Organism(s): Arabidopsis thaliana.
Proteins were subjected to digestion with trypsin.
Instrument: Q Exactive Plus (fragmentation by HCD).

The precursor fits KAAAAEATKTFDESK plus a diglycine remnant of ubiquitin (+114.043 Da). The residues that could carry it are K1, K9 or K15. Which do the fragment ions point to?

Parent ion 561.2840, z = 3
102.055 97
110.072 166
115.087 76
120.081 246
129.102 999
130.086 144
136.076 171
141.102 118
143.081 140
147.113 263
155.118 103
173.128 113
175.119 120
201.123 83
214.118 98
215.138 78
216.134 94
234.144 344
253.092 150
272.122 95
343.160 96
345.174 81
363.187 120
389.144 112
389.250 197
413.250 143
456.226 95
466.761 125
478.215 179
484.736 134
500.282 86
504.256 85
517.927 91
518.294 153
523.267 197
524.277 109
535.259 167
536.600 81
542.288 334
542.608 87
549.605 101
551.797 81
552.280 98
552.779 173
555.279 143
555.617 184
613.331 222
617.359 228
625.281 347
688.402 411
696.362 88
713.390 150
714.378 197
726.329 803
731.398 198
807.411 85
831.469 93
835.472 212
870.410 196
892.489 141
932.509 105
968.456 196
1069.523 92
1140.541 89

Checked against y2 at 234.144, y5 at 625.281 and y6 at 726.329: K9 fits, no fit for K15. The assignment to K9 agrees with b6 at 542.288, b7 at 613.331 and b8 at 714.378, while the assignment to K1 does not. The modified residue is K9: KAAAAEATK[GG]TFDESK.

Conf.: secure, 99%
Labelled peaks: 102.055 (Imm-E), 115.087 (int AA-CO), 120.081 (Imm-F), 129.102 (y1-H2O), 130.086 (y1-NH3), 143.081 (int AA), 147.113 (y1), 214.118 (int AAA), 216.134 (y2-H2O), 234.144 (y2), 272.122 (int AAE), 343.160 (int AAAE), 345.174 (y3-H2O), 363.187 (y3), 413.250 (b5), 478.215 (y4), 484.736 (y7²⁺), 524.277 (b6-H2O), 535.259 (y8²⁺), 542.288 (b6), 555.279 (precursor-H2O³⁺), 555.617 (precursor-NH3³⁺), 613.331 (b7), 625.281 (y5), 696.362 (b8-H2O), 714.378 (b8), 726.329 (y6), 968.456 (y7), 1069.523 (y8), 1140.541 (y9)